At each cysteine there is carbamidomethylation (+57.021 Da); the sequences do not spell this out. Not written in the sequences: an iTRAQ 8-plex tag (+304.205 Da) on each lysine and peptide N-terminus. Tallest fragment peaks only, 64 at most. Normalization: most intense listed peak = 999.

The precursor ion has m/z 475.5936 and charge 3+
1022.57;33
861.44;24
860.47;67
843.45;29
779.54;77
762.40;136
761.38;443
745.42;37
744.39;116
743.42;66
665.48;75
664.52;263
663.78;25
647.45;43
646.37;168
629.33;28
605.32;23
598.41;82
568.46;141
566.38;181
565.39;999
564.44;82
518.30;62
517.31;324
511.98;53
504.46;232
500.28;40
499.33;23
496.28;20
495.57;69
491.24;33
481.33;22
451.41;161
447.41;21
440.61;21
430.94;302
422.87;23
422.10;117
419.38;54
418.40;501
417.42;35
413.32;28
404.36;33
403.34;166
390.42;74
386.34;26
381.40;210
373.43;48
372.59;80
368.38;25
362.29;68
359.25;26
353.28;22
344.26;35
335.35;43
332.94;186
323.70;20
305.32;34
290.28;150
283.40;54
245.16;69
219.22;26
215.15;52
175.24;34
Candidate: LFVDENLDR - high
Mods: only the fixed ones | Chemical formula: C56[13C]7H101N16[15N]O20 | Matched intensity: 78% | Bonds covered: 8 of 8 | Neutral mass: 1423.759 Da | Residues whose order the peaks leave open: none
Ion assignments:
mz,ion
565.39,b2
418.40,b1
761.38,y6
517.31,y4
430.94,y7++
664.52,b3
504.46,y8++
381.40,y6++ or b4-H2O++
332.94,b3++
566.38,b2 isotope
646.37,y5
403.34,y3
290.28,y2
568.46,b7++
762.40,y6 isotope
744.39,y6-NH3
779.54,b4
665.48,b3 isotope
860.47,y7
743.42,y6-H2O
518.30,y4 isotope
419.38,b1 isotope
511.98,b6++
647.45,y5 isotope
500.28,y4-NH3
745.42,y6-NH3 isotope
175.24,y1
404.36,y3 isotope
1022.57,b6
843.45,y7-NH3
629.33,y5-NH3
861.44,y7 isotope
499.33,y4-H2O

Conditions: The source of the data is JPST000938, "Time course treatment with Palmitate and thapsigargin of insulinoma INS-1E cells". The biological source of the sample is Rattus rattus. The sample: material: INS-1E insulinoma cells; strain: INS-1E. Protein cleavage by trypsin. Peptides were fragmented with CID and the spectra were recorded on LTQ Orbitrap Velos. Fragment tolerance: 0.5 m/z.